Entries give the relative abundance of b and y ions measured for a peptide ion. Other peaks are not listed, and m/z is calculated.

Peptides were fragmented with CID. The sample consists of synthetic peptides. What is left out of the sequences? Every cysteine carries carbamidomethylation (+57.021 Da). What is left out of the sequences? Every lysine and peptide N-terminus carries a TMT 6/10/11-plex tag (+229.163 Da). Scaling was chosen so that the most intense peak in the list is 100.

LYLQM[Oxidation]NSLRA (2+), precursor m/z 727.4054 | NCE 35
246.156	2	y2
343.254	54	b1
359.240	7	y3
446.272	10	y4
506.318	56	b2
560.315	17	y5
619.402	41	b3
682.882	100	b9²⁺
707.350	15	y6
747.460	37	b4
835.409	15	y7
894.496	15	b5
948.493	24	y8
1008.539	15	b6
1095.571	10	b7
1111.556	56	y9
1208.655	7	b8

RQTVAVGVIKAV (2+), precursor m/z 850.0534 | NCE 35
386.271	11	b1
471.290	3	b7²⁺
514.330	1	b2
520.824	1	b8²⁺
546.381	17	y3
577.366	3	b9²⁺
615.378	2	b3
657.421	1	y11²⁺
659.465	16	y4
714.446	5	b4
755.995	96	b10²⁺
758.534	6	y5
785.483	14	b5
791.514	100	b11²⁺
815.555	22	y6
884.552	8	b6
914.624	7	y7
941.573	2	b7
985.661	12	y8
1040.641	12	b8
1084.729	6	y9
1153.725	14	b9
1185.777	6	y10
1313.835	13	y11

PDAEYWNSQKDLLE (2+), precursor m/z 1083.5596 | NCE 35
442.250	22	b2
513.287	4	b3
642.330	15	b4
805.393	10	b5
839.435	13	b10²⁺
846.513	5	y5
896.949	100	b11²⁺
953.491	47	b12²⁺
974.572	2	y6
991.472	7	b6
1010.033	52	b13²⁺
1061.604	9	y7
1105.515	5	b7
1175.647	8	y8
1192.547	2	b8
1320.606	3	b9
1361.726	7	y9
1524.790	6	y10
1653.832	2	y11
1724.869	9	y12

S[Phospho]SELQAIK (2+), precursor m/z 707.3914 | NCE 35
344.731	2	y4²⁺
376.276	100	y1
397.169	14	b1
484.201	3	b2
489.360	31	y2
560.397	51	y3
613.243	37	b3
688.456	41	y4
726.327	21	b4
801.540	39	y5
854.386	36	b5
925.423	22	b6
930.582	12	y6
1017.614	43	y7
1038.507	57	b7

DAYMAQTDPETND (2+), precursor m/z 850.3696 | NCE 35
345.197	2	b1
349.135	4	y3
416.234	2	b2
575.231	52	y5
579.298	9	b3
690.258	16	y6
710.338	25	b4
781.375	25	b5
791.305	14	y7
909.434	27	b6
919.364	15	y8
990.401	16	y9
1010.481	27	b7
1121.442	5	y10
1125.508	100	b8
1284.505	1	y11
1351.604	9	b10
1452.651	6	b11

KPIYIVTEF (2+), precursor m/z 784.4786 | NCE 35
396.177	2	y3
480.818	16	b4²⁺
537.360	31	b5²⁺
587.428	100	b1
637.418	34	b7²⁺
701.939	43	b8²⁺
797.565	2	b3
960.628	6	b4
981.529	3	y8
1073.712	10	b5
1172.781	13	b6
1273.828	3	b7

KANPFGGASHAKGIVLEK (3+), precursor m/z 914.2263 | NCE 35
294.218	3	b1²⁺
309.705	1	y3²⁺
329.736	3	b2²⁺
359.239	11	y4²⁺
376.276	69	y1
505.318	32	y2
508.818	4	b5²⁺
537.329	7	b6²⁺
587.428	36	b1
601.358	18	b8²⁺
618.402	33	y3
622.921	23	y7²⁺
644.874	18	b9²⁺
658.465	64	b2
713.404	16	b10²⁺
717.471	42	y4
726.969	47	y9²⁺
748.922	21	b11²⁺
770.485	33	y10²⁺
772.508	52	b3
806.003	14	y11²⁺
830.555	30	y5
834.514	21	y12²⁺
863.025	82	y13²⁺
869.561	38	b4
887.576	70	y6
927.551	19	b12²⁺
936.559	11	y14²⁺
956.062	49	b13²⁺
985.085	63	y15²⁺
1012.604	47	b14²⁺
1016.629	15	b5
1042.107	33	y16²⁺
1062.138	53	b15²⁺
1073.651	8	b6
1077.625	26	y17²⁺
1118.680	38	b16²⁺
1130.672	11	b7
1183.202	100	b17²⁺
1201.709	15	b8
1244.834	29	y7
1288.741	18	b9
1315.871	22	y8
1425.800	14	b10
1452.930	14	y9
1496.837	5	b11
1539.962	4	y10
1668.021	5	y12
1725.042	3	y13

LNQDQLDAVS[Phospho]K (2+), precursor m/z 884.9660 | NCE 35
343.254	13	b1
376.276	37	y1
414.707	15	y5²⁺
457.297	5	b2
471.249	2	y6²⁺
535.278	2	y7²⁺
543.274	9	y2
585.356	8	b3
592.792	2	y8²⁺
642.343	5	y3
656.821	6	y9²⁺
700.383	58	b4
713.380	31	y4
713.842	18	y10²⁺
828.441	100	b5
941.525	10	b6
1056.552	66	b7
1069.549	5	y7
1127.589	9	b8
1184.576	2	y8
1226.658	11	b9
1393.656	2	b10
1426.678	2	y10